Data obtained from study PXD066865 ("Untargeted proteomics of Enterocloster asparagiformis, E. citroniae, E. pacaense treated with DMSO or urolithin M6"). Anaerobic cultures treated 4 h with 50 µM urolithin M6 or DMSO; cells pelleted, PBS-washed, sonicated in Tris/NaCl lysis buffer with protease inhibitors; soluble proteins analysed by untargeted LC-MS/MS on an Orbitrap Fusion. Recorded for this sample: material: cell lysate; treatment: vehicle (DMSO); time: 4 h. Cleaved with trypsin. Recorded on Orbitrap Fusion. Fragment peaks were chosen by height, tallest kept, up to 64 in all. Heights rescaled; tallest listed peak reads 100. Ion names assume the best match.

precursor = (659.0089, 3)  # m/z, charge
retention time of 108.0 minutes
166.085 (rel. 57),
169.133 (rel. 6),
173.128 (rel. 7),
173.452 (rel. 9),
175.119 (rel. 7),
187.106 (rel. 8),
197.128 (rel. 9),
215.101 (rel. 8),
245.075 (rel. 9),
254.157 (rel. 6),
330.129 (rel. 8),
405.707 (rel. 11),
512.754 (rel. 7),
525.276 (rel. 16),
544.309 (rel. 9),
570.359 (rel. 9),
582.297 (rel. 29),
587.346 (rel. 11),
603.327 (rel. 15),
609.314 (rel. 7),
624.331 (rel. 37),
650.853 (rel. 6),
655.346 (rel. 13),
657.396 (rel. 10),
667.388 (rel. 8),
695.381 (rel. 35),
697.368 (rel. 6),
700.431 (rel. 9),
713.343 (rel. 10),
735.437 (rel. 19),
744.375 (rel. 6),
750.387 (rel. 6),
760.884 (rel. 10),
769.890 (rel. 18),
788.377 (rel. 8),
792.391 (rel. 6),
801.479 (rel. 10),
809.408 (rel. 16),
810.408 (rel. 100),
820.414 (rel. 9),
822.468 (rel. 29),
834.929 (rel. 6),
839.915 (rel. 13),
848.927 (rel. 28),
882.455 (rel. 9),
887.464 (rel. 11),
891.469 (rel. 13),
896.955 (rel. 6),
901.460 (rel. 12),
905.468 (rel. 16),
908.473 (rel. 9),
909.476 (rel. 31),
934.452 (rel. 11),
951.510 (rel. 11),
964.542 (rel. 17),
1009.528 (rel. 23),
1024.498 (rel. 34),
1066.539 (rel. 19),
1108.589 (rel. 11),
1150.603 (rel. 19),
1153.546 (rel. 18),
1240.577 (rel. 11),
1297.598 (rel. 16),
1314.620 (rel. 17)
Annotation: 166.085 [y1 +F], 735.437 [y7], 822.468 [y8 +S], 951.510 [y9 +E], 1066.539 [y10 +D], 697.368 [y13++ +IDV], 254.157 [b2 +RP], 525.276 [b5 +AAE], 582.297 [b6 +G], 695.381 [b7 +I], 810.408 [b8 +D], 405.707 [b8++], 909.476 [b9 +V], 1024.498 [b10 +D], 512.754 [b10++], 1153.546 [b11 +E], 1240.577 [b12 +S], 1297.598 [b13 +G], 713.343 [b14++ +K], 769.890 [b15++ +I], 820.414 [b16++ +T], 848.927 [b17++ +G], 905.468 [b18++ +L], 792.391 [b8-H2O], 891.469 [b9-H2O], 760.884 [b15-H2O++], 839.915 [b17-H2O++], 896.955 [b18-NH3++], 667.388 [a7], 187.106 [internal DV-CO], 215.101 [internal DV], 245.075 [internal DE], 330.129 [internal DVD]
Best match: RPAAEGIDVDESGKITGLF [0.99]
Modifications: none | Explained intensity: 64% | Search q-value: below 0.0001 | Taxon: [Clostridium] asparagiforme | Observed mass: 1974.005 Da | Stretches of unproven order: R1-P2, A3-E5